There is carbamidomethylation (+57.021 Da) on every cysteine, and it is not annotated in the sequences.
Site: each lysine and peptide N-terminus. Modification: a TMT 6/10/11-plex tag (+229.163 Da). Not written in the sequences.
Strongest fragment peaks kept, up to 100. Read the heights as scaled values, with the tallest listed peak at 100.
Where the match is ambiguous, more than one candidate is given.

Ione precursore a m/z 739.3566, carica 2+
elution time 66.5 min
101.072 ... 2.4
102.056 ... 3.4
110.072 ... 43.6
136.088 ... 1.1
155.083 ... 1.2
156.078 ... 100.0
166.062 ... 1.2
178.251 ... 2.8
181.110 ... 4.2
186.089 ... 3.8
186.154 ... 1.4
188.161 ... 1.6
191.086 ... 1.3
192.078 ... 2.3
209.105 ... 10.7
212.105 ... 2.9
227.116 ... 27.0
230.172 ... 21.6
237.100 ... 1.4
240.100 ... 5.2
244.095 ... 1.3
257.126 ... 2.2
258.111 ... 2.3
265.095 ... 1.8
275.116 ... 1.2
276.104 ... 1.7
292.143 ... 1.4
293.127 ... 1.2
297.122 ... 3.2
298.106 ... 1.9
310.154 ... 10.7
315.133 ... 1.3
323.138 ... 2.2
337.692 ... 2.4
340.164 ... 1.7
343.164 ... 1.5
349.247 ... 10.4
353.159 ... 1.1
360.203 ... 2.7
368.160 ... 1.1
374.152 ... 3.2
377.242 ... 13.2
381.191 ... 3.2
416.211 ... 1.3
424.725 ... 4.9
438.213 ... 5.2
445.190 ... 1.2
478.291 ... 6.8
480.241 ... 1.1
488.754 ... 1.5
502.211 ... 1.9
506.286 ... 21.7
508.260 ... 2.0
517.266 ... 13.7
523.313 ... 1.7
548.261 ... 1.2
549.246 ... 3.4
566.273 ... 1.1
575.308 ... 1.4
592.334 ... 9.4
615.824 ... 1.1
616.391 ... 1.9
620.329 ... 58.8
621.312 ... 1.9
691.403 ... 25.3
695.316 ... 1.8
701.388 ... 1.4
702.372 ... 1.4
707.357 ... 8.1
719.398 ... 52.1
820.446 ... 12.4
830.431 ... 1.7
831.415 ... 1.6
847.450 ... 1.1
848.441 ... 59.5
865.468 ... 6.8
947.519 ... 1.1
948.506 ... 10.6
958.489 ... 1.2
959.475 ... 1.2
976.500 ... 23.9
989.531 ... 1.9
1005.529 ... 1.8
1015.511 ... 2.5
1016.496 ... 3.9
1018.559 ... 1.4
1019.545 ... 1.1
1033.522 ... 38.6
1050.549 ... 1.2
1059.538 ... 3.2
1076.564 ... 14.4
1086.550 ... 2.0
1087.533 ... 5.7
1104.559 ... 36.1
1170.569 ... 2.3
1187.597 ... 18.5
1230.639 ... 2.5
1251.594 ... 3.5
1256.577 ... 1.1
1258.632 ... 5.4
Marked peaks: 156.078 [y1+] | 227.116 [y2+] | 374.152 [y3+] | 445.190 [y4+] | 502.211 [y5+] | 377.242 [b1+] | 506.286 [b2+] | 620.329 [b3+] | 719.398 [b4+] | 848.441 [b5+] | 976.500 [b6+] | 1033.522 [b7+] | 1104.559 [b8+] | 1251.594 [b9+] | 209.105 [y2-H2O+] | 310.154 [y3-CH4SO+] | 381.191 [y4-CH4SO+] | 438.213 [y5-CH4SO+] | 566.273 [y6-CH4SO+] | 695.316 [y7-CH4SO+] | 701.388 [b4-H2O+] | 702.372 [b4-NH3+] | 830.431 [b5-H2O+] | 831.415 [b5-NH3+] | 958.489 [b6-H2O+] | 959.475 [b6-NH3+] | 1015.511 [b7-H2O+] | 1016.496 [b7-NH3+] | 1086.550 [b8-H2O+] | 1087.533 [b8-NH3+] | 1187.597 [b9-CH4SO+] | 1258.632 [b10-CH4SO+] | 349.247 [a1+] | 478.291 [a2+] | 592.334 [a3+] | 691.403 [a4+] | 820.446 [a5+] | 948.506 [a6+] | 1005.529 [a7+] | 1076.564 [a8+] | 707.357 [parent-CH4SO++] | 186.089 [int QG] | 240.100 [int EQ-H2O] | 244.095 [int EN] | 257.126 [int QGA] | 258.111 [int EQ] | 276.104 [int GAM[Oxidation]] | 297.122 [int EQG-H2O] | 315.133 [int EQG] | 343.164 [int ENV] | 101.072 [immonium Q] | 102.056 [immonium E] | 110.072 [immonium H] | 230.172 [intact tag]
Suggested sequence: FENVEQGAM[Oxidation]AH
Confidence: near certain, 99%
Modified residues: oxidation on M9
Theoretical neutral mass: 1476.6870 Da
Error: +7.9 ppm
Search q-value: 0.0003
From protein: DUF1858 domain-containing protein (Dhaf_1071, B8FZQ7)
Residues: 37-47
Protein's organism: Desulfitobacterium hafniense
Neutral mass: 1476.699 Da
Specificity: one end was not made by the enzyme

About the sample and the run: The sample was taken from Desulfitobacterium hafniense DCB-2. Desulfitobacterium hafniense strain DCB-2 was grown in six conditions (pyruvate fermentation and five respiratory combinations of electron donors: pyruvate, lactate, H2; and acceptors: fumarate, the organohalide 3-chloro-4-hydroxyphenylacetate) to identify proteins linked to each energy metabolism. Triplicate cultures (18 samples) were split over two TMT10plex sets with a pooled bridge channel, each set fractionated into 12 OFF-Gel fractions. Digested with trypsin. How were the spectra acquired? On Orbitrap Fusion Lumos, using HCD.